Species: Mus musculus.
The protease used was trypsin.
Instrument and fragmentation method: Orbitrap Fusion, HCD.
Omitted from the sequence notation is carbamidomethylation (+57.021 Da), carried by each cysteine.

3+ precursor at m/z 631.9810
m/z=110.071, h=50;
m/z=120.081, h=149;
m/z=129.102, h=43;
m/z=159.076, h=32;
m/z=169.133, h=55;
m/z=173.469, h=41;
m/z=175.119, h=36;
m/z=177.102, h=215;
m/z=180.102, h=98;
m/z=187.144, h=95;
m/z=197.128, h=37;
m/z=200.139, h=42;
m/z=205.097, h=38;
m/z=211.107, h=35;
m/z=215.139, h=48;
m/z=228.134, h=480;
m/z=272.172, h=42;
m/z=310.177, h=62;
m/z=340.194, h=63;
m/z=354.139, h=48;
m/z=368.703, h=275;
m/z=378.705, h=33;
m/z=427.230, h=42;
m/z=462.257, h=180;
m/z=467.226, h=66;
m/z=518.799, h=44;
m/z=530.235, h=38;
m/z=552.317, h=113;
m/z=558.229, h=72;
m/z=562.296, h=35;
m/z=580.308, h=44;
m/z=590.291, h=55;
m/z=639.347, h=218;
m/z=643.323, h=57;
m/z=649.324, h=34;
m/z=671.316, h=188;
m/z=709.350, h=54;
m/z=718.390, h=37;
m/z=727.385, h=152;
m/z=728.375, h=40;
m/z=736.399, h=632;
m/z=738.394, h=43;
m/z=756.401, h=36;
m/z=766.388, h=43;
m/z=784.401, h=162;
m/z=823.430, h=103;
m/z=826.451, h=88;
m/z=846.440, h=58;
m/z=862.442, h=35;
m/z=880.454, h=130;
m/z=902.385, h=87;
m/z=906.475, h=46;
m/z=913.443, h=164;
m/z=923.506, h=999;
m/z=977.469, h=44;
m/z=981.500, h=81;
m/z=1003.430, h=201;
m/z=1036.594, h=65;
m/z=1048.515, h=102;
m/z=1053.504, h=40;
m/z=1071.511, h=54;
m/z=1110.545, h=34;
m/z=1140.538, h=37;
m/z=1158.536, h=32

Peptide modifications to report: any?
Reportable modification: yes; a diglycine remnant of ubiquitin on K14.

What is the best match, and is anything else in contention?
1. GFDTHLLETGSPSK[+114.0429]YK 0.99

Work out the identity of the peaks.
* 736.399 = y5
* 368.703 = y5^2
* 639.347 = y4
* 177.102 = a2
* 671.316 = b6
* 913.443 = b8
* 784.401 = b7
* 120.081 = immonium F
* 880.454 = y7
* 552.317 = y3
* 823.430 = y6
* 981.500 = y8
* 558.229 = b5
* 467.226 = internal DTHL
* 310.177 = y2
* 643.323 = a6
* 590.291 = internal PSK[+114.0429]Y
* 1071.511 = b10
* 110.071 = immonium H
* 354.139 = internal DTH
* 766.388 = b7-H2O
* 129.102 = y1-H2O
* 427.230 = internal PSK[+114.0429]
* 1053.504 = b10-H2O
* 530.235 = a5
* 205.097 = b2
* 1140.538 = b11-H2O
* 718.390 = y5-H2O
* 756.401 = a7
* 862.442 = y7-H2O
* 1110.545 = y9
* 1158.536 = b11
* 159.076 = internal TG
Probably co-isolated: LNIPVNQVNPR, 2+, precursor 632.36. Ions: y1 175.119, b2 228.134, y2 272.172, y6 727.385, y7 826.451, y8 923.506, y9 1036.594